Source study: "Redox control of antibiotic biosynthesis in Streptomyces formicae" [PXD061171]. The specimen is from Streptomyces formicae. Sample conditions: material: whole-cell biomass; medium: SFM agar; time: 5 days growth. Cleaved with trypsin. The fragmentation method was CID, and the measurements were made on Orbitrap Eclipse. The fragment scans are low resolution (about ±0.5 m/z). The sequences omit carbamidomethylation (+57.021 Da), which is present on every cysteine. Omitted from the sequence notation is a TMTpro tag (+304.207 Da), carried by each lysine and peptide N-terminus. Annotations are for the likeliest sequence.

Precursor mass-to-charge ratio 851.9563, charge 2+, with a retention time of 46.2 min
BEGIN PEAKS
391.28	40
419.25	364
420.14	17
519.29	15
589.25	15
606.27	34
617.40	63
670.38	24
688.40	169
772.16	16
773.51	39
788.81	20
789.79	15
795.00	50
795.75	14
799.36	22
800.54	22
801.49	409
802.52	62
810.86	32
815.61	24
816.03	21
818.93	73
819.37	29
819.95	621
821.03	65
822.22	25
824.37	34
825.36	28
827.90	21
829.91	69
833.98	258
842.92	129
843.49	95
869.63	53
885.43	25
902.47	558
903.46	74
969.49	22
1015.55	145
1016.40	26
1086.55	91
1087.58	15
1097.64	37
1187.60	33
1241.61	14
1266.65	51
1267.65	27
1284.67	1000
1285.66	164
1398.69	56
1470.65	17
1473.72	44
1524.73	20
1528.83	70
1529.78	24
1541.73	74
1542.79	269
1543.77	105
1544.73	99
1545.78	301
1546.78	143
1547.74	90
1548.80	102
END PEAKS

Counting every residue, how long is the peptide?
Length: 14 residues.

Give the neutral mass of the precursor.
Subtract 1.00728 from the m/z and multiply the result by 2: 1701.898 Da.

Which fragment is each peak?
y13 at 1284.67, y9 at 902.47, b5 at 801.49, b1 at 419.25, b4 at 688.40, y13 M+1 at 1285.66, y10 at 1015.55, precursor-H2O^2+ at 842.92, y11 at 1086.55, y9 M+1 at 903.46, b13 at 1528.83, b3 at 617.40, b5 M+1 at 802.52, y13-H2O at 1266.65, a1 at 391.28, a5 at 773.51, b8 at 1097.64, y6 at 606.27, y12 at 1187.60, y10 M+1 at 1016.40, y9-NH3 at 885.43, b13 M+1 at 1529.78, b4-H2O at 670.38, b7 at 969.49, b1 M+1 at 420.14, y5 at 519.29, y11 M+1 at 1087.58, b10 at 1241.61

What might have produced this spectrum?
{"NPTALPAQSGTGER": "99%"}

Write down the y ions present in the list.
y5, y6, y9, y10, y11, y12 and y13.

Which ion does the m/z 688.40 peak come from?
Peak m/z 688.40 -> b4: the first 4 residues (NPTA), charge 1+.